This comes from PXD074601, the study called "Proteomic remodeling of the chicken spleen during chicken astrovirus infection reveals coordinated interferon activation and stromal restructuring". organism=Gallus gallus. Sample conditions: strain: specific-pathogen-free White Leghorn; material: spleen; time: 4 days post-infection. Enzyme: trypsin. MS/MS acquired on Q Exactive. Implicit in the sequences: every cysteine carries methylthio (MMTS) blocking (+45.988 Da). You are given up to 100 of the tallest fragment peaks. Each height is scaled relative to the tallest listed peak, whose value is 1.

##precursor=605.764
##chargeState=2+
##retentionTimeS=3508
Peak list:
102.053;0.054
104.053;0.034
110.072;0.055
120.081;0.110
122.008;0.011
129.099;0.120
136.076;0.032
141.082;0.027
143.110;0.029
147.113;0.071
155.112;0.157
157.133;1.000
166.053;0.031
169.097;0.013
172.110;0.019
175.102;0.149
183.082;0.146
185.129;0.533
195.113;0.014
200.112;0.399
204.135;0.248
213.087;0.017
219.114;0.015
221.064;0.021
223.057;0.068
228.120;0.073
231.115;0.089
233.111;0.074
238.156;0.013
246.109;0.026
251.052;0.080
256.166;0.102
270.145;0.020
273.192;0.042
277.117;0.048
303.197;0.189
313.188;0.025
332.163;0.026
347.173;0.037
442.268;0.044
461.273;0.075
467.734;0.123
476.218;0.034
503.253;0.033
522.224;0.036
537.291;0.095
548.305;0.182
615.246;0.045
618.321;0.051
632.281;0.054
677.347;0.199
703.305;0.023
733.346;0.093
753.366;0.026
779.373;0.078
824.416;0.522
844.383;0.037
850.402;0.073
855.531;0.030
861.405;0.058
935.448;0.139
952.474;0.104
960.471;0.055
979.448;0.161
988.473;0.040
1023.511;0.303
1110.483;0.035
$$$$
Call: TCVQDLSDQR [90%]
Modifications: only the fixed ones | Molecular formula: C46H79N15O19S2 | Calculated monoisotopic mass: 1209.5118 Da | Explained intensity: 6% | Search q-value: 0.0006 | Protein: Diacylglycerol kinase (DGKA, A0A8V0ZZL0) | Residues: 673-682 | Organism: Gallus gallus | Stretches of unproven order: T1-C2, L6-R10
What each peak is: 733.346 is y6, 251.052 is b2, 223.057 is a2, 861.405 is y7, 960.471 is y8, 618.321 is y5, 844.383 is y7-NH3